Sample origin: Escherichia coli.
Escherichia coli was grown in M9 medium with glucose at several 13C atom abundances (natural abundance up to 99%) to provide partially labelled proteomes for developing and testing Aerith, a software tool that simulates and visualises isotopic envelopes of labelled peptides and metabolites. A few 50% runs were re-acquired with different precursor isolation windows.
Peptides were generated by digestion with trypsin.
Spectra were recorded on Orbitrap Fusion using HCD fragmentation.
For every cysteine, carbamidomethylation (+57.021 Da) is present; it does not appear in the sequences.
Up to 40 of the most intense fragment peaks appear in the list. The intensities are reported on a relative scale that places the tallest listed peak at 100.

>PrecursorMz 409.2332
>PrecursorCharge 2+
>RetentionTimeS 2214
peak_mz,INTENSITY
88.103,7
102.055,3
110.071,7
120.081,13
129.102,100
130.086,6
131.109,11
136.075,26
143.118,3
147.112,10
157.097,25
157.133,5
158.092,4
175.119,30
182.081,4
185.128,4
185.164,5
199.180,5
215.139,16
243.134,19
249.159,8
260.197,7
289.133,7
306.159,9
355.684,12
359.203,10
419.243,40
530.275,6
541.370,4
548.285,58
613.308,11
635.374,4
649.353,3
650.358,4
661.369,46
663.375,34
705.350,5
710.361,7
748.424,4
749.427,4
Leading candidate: GVIELMR
Confidence: 0.99
Modifications: none
Formula: C35H64N10O10S
Calculated monoisotopic mass: 816.4528 Da
Mass error: -1.1 ppm
Matched intensity: 62%
Backbone bonds with an ion: 5 of 6
From protein: Beta sliding clamp (dnaN, P0A990)
Position in protein: 199-205
Order not fixed by the main ion series: G1-V2
Explained peaks:
129.10,a2
548.29,y4
661.37,y5
419.24,y3
175.12,y1
157.10,b2
243.13,internal-IE
215.14,internal-IE-CO
306.16,y2
289.13,y2-NH3
530.28,y4-H2O
158.09,y1-NH3
102.06,imm. E